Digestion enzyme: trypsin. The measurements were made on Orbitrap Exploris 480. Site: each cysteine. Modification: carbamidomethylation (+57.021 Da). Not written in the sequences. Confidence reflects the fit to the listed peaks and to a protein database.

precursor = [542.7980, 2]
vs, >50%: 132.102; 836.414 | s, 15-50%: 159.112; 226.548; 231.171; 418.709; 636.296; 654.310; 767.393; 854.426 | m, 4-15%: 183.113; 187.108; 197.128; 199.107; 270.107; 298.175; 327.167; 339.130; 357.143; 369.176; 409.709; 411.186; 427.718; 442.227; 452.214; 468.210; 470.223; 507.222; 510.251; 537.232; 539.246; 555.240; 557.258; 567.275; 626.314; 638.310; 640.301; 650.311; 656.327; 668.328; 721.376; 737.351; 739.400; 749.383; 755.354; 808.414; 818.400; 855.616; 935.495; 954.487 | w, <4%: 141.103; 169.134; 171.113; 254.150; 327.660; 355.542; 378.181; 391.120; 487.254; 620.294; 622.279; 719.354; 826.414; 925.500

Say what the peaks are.
836.41: b9-H2O; 132.10: y1; 654.31: b7; 854.43: b9; 231.17: y2; 636.30: b7-H2O; 159.11: internal SV-CO; 767.39: b8; 749.38: b8-H2O; 739.40: a8; 187.11: internal SV; 557.26: internal PDGSIS; 197.13: b2; 470.22: internal PDGSI; 270.11: internal PDG; 555.24: internal PTPDGS; 411.19: internal PTPD; 357.14: internal PDGS; 567.28: b6; 510.25: b5; 199.11: internal PT; 626.31: a7; 298.18: b3; 468.21: internal PTPDG; 171.11: internal PT-CO; 169.13: a2

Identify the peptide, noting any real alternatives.
1. VPTPDGSISVL	98%

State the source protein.
Glyceraldehyde-3-phosphate dehydrogenase (gap, A0A7V4KCU3, Fervidobacterium pennivorans), residues 232 to 242; number of other genes with the same peptide: 2.

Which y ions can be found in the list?
y1 and y2.

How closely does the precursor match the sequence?
The error is +0.2 ppm relative to the theoretical m/z of 542.7979.

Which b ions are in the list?
b2, b3, b5, b6, b7, b8 and b9.